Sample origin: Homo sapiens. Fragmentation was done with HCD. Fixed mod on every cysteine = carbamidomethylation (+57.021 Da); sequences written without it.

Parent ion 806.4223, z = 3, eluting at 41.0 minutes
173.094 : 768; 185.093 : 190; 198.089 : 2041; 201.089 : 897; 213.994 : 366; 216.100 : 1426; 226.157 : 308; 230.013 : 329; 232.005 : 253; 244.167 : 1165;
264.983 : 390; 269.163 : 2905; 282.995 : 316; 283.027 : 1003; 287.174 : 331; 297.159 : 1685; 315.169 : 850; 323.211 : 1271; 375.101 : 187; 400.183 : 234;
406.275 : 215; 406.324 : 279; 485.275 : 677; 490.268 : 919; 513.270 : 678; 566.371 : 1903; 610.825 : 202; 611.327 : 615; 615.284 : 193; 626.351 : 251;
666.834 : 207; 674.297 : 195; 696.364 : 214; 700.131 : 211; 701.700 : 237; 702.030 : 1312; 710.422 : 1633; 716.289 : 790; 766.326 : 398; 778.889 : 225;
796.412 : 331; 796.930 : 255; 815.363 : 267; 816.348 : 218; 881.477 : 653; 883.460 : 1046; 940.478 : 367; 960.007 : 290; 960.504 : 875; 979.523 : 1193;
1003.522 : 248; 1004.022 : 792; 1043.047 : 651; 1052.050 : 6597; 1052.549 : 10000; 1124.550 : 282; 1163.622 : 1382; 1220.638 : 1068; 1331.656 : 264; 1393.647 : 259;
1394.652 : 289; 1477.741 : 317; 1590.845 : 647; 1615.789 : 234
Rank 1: GGTVPSSAGILEQGPSPGDGSPPKPK
Chance of being right: 90%
Lower-ranked matches: none close
PTMs: none; Molecular formula: C104H169N29O37; Theoretical neutral mass: 2416.2234 Da; Share of listed intensity explained: 64%; Protein: Rho GTPase-activating protein 17 (ARHGAP17, Q68EM7); Position in protein: 555-580; Protein's organism: Homo sapiens; Order not shown by the fragments: G1-T3, S7-L11, E12-Q13, P15-S16, P17-D19, G20-S21, P22-K24, P25-K26
Matched peaks:
185.093: int. PS
198.089: b3-H2O+
216.100: b3+
226.157: y2-H2O+
244.167: y2+
287.174: a4+
297.159: b4-H2O+
315.169: b4+
323.211: int. PPK
400.183: int. PSSAG
490.268: y10++
513.270: int. PSSAGI
566.371: y5+
610.825: y13++
710.422: y7+
960.007: y20++
979.523: y10+
1003.522: y21++
1043.047: y22-H2O++
1052.050: y22++
1052.549: y22++ isotope
1163.622: y12+
1220.638: y13+
1477.741: y15+